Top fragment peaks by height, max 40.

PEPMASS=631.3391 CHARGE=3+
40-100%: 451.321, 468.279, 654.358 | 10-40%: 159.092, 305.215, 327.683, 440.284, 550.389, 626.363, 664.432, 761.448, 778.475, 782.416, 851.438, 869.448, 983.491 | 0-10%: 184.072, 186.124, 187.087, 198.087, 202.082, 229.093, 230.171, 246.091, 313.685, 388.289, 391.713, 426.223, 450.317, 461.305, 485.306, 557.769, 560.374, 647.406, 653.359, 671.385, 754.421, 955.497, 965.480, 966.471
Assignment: [TMTpro]-YWQSNMNNVK[TMTpro]
ID confidence: almost certain, 99%
Modified residues: a TMTpro tag on the N-terminus and a TMTpro tag on K10 | Chemical formula: C72[13C]14H132N18[15N]4O23S | Precursor mass error: +2.5 ppm | Bonds covered: 9 of 9 | Precursor neutral mass: 1890.995 Da
Annotation: 159.092 imm. W, 184.072 SN-H2O internal, 202.082 SN internal, 229.093 NN internal, 246.091 NM internal, 305.215 intact tag, 440.284 a1, 451.321 y1, 468.279 b1, 550.389 y2, 626.363 a2, 647.406 y3-NH3, 654.358 b2, 664.432 y3, 754.421 a3, 761.448 y4-NH3, 778.475 y4, 782.416 b3, 851.438 b4-H2O, 869.448 b4, 955.497 a5, 965.480 b5-H2O, 966.471 b5-NH3, 983.491 b5

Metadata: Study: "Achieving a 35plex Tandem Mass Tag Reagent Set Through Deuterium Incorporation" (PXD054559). The material is from Homo sapiens. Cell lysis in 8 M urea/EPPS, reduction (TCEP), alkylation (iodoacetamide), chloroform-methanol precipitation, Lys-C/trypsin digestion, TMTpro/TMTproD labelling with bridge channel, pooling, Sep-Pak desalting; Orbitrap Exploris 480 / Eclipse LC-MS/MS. Sample conditions: material: cells. The proteins underwent trypsin digestion. How were the ions fragmented? By HCD.